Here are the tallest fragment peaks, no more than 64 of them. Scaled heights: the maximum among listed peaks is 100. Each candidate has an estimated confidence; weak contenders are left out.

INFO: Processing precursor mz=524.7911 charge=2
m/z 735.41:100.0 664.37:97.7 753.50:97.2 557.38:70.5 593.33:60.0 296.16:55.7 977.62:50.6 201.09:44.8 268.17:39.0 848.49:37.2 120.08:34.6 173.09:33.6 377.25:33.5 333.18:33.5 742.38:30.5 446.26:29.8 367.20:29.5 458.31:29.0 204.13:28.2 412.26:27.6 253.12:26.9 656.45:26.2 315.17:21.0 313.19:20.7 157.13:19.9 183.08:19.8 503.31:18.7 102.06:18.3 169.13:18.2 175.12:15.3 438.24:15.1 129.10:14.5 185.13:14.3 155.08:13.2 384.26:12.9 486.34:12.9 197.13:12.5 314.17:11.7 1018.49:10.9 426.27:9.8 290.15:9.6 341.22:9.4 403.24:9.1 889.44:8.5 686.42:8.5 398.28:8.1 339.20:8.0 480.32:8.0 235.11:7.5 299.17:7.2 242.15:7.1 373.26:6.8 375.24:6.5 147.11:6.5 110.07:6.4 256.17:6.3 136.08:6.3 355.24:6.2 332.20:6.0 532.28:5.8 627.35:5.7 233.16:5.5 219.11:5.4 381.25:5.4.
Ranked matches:
- EALAAFIEGK (firm, 99%)
Modifications: none; Elemental formula: C48H77N11O15; Monoisotopic mass: 1047.5601 Da; Backbone bonds with an ion: 8 of 9; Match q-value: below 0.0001; Protein match: MTH1175-like domain family protein (DVU_2108, Q72A89); Position in protein: 97-106; Species: Nitratidesulfovibrio vulgaris; Observed mass: 1047.568 Da; Order taken from the database: E1-A2
Labelled peaks: a1 at 102.06, imm F at 120.08, y1-H2O at 129.10, y1 at 147.11, internal AL-CO at 157.13, a2 at 173.09, b2-H2O at 183.08, internal AL at 185.13, b2 at 201.09, y2 at 204.13, internal AF at 219.11, internal ALA at 256.17, internal AAF at 290.15, b3-H2O at 296.16, b3 at 314.17, y3-H2O at 315.17, internal AFI at 332.20, y3 at 333.18, b4-H2O at 367.20, internal LAAF at 403.24, b5-H2O at 438.24, y4 at 446.26, y5 at 593.33, y6 at 664.37, y7 at 735.41, y8 at 848.49
Likely also present: LREVEDFEVGLLR (3+, m/z 525.63): y1 at 175.12, y4 at 458.31, y5 at 557.38, b5 at 627.35, b6 at 742.38, b7 at 889.44, b8 at 1018.49

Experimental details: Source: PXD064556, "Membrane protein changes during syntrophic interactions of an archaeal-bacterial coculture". Organisms in this study: Nitratidesulfovibrio vulgaris str. Hildenborough and Methanococcus maripaludis S2. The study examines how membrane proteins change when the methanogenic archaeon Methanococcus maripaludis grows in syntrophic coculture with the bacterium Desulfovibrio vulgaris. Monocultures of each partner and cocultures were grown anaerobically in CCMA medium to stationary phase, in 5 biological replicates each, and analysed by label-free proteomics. Sample conditions: material: whole cells; medium: CCMA medium, anaerobic, 37 °C; time: stationary phase. Digest: trypsin. Fragmentation: HCD; instrument: Orbitrap Exploris 480.